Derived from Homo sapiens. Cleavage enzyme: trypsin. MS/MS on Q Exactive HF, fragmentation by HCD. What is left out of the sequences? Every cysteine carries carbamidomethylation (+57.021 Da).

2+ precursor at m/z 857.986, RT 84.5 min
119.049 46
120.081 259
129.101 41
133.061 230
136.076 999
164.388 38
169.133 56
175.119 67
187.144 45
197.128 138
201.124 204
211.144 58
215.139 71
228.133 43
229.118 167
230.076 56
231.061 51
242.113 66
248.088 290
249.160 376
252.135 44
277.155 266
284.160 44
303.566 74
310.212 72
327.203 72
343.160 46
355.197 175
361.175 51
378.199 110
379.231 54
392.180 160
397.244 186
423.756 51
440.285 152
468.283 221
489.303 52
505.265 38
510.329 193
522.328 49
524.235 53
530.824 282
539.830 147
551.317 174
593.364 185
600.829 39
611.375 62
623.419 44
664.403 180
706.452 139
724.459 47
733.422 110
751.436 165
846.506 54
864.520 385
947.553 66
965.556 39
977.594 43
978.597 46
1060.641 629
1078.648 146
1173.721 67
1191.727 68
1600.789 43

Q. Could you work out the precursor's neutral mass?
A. The calculation (m/z − 1.00728) × 2 returns 1713.957 Da.

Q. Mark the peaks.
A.
133.061	y1
136.076	imm Y
169.133	internal-PV-CO
187.144	internal-LT-CO
197.128	internal-PV
201.124	internal-SL
211.144	b2
215.139	internal-LT
229.118	internal-LD
230.076	y2-H2O
231.061	y2-NH3
242.113	internal-PSG
248.088	y2
249.160	internal-LY-CO
277.155	internal-LY
284.160	internal-PVS
310.212	internal-LPV
327.203	a4
343.160	y3-H2O
355.197	b4
361.175	y3
378.199	internal-TLY
392.180	internal-YLD
397.244	internal-LPVS
440.285	a5
468.283	b5
505.265	internal-LYLD
510.329	internal-PVSLL
524.235	y4
551.317	internal-PSGLPV
611.375	internal-PVSLLT
664.403	b7
733.422	b8-H2O
751.436	b8
846.506	b9-H2O
864.520	b9
977.594	b10
978.597	b10 13C
1060.641	b11-H2O
1078.648	b11
1173.721	b12-H2O
1191.727	b12

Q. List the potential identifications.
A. LPSGLPVSLLTLYLDN
Estimated probability: 99%

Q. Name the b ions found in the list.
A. b2, b4, b5, b7, b8, b9, b10, b11 and b12.